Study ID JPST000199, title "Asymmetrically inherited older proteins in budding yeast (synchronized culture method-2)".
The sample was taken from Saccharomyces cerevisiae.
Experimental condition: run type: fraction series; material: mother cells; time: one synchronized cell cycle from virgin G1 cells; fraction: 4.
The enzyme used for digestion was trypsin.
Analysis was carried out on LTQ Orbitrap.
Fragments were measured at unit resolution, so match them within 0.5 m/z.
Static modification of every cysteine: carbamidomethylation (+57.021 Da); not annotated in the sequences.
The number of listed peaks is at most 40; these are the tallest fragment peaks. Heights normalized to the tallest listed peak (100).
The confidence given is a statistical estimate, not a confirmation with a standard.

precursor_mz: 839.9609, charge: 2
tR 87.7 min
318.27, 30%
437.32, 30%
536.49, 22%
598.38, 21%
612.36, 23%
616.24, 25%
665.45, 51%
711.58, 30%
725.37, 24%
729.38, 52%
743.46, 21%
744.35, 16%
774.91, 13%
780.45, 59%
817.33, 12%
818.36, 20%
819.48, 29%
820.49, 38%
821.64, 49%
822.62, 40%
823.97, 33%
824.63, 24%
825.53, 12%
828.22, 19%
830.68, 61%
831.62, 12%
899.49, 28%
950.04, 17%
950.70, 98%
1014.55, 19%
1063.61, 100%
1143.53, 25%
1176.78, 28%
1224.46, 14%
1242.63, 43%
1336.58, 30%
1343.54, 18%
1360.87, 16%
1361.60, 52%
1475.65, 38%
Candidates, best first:
  VTAACIIIGDEVLNGK(+6) - 99%
Monoisotopic mass: 1677.9067 Da | Precursor error: +0.3 ppm | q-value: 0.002 | Protein match: Uncharacterized protein YMR178W (YMR178W, Q03219) | Residues: 4-19 | Taxon: Saccharomyces cerevisiae | Observed mass: 1677.907 Da
Ions assigned: 437.32 [y4], 536.49 [y5 +V], 665.45 [y6 +E], 780.45 [y7 +D], 950.70 [y9 +IG], 1063.61 [y10 +I], 1176.78 [y11 +I], 1336.58 [y12 +C], 616.24 [b6], 729.38 [b7 +I], 899.49 [b9 +IG], 1014.55 [b10 +D], 1143.53 [b11 +E], 1242.63 [b12 +V], 819.48 [y8-H2O], 598.38 [b6-H2O], 830.68 [prec-H2O²⁺]